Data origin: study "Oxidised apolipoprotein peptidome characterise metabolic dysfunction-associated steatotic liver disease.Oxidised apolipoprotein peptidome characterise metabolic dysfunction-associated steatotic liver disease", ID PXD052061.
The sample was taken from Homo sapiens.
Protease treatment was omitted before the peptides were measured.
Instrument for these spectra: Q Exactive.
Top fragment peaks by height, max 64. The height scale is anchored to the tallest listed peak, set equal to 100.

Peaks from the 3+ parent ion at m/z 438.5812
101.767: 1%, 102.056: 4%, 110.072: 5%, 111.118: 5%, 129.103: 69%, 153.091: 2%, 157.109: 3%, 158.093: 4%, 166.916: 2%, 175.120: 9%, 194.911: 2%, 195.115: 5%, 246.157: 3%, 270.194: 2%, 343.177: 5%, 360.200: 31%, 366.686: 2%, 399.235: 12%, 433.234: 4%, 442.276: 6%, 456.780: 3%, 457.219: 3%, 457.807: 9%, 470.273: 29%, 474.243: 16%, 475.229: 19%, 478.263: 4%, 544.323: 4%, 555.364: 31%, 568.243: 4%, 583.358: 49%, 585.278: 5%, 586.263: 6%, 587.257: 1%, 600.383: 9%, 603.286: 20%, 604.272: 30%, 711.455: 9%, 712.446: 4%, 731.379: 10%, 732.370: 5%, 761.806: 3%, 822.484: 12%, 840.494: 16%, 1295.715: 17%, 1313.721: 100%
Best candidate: RLEALKENGGAR (0.99)
Mods: none
Monoisotopic mass: 1312.7211 Da
Precursor mass error: +0.5 ppm
Share of listed intensity explained: 48%
Protein: Apolipoprotein A-I (APOA1, P02647)
Residues: 201-212
Taxon: Homo sapiens
What each peak is:
b5 583.36
y4 360.20
a5 555.36
b4 470.27
y6 603.29
b7 840.49
y5 474.24
b7-18 822.48
b3 399.24
y7 731.38
b6 711.46
y1 175.12
y6-17 586.26
a4 442.28
y6-18 585.28
y4-17 343.18
y1-17 158.09
immonium E 102.06
y1-18 157.11
y5-17 457.22
y2 246.16
b2 270.19